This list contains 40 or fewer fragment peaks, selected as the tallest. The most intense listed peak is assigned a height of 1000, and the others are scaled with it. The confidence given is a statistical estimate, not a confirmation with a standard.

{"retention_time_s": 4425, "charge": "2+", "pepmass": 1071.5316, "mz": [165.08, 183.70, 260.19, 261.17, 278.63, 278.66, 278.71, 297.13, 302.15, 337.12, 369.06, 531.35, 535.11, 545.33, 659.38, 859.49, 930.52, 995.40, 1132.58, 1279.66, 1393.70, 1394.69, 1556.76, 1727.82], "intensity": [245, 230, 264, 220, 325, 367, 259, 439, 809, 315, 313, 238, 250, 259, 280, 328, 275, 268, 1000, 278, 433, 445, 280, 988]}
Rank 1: GMIIGNYNFSDASLNLGDLK 99%
Modified residues: none | Formula: C94H148N24O31S | Monoisotopic mass: 2141.0463 Da | Error: +1.1 ppm | Bond coverage: 11 of 19 | Protein: Multisubstrate pseudouridine synthase 7 (PUS7, Q08647) | Species: Saccharomyces cerevisiae | Neutral mass: 2141.049 Da | Order not shown by the fragments: G1-I3, G5-N6, S10-D11, S13-L14, L16-D18, L19-K20
Annotation:
1132.58	y11
1727.82	y16
302.15	b3
1394.69	y13 13C
1393.70	y13
859.49	y8
659.38	y6
1556.76	y14
1279.66	y12
930.52	y9
260.19	y2
545.33	y5

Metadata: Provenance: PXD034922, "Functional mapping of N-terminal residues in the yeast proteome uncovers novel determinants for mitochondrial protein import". Taxon: Saccharomyces cerevisiae. Sample details: strain: BY4741; material: cells; genotype: NAT3-protein A tagged; treatment: bait Nat3p (NatB); extract: IgG affinity purification of translating ribosomes (sel-TRAP). Cleaved with trypsin. Precursors were fragmented using HCD; instrument: Q Exactive.